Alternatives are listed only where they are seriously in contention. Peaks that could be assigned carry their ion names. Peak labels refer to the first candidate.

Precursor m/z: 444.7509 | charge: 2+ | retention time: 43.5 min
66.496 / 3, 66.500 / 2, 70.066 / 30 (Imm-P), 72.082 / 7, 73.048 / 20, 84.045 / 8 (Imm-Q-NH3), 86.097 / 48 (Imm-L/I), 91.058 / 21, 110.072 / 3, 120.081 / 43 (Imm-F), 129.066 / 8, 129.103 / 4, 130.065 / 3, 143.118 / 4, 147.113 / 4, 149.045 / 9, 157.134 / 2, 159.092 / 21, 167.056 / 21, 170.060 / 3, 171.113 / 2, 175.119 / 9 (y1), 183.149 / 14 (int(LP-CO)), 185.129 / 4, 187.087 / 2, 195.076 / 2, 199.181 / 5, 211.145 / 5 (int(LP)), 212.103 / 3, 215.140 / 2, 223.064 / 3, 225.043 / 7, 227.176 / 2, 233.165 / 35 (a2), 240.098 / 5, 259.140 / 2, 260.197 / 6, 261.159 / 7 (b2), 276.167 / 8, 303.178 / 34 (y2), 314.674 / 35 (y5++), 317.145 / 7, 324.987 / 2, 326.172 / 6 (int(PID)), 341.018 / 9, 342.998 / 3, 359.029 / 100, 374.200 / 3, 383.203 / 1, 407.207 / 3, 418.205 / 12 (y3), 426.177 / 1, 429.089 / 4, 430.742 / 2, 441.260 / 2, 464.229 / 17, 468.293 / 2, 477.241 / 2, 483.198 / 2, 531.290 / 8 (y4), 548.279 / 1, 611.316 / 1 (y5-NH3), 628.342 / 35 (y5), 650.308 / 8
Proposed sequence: FLPIDQR [95%]
Mods: none
Theoretical neutral mass: 887.4865 Da
Precursor mass error: +0.8 ppm
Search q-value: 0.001
Source protein: Citrate synthase (Pden_1347, A1B1Q7)
Residues the ladder does not order: F1-L2

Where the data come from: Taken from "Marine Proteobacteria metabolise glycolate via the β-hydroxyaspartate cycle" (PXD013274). Species sampled: Paracoccus denitrificans PD1222. Recorded for this sample: strain: PD1222; material: cells; time: mid-exponential phase; extract: SDS lysate, tryptic peptides (SP3). The proteins were cleaved with trypsin. Measured on Q Exactive.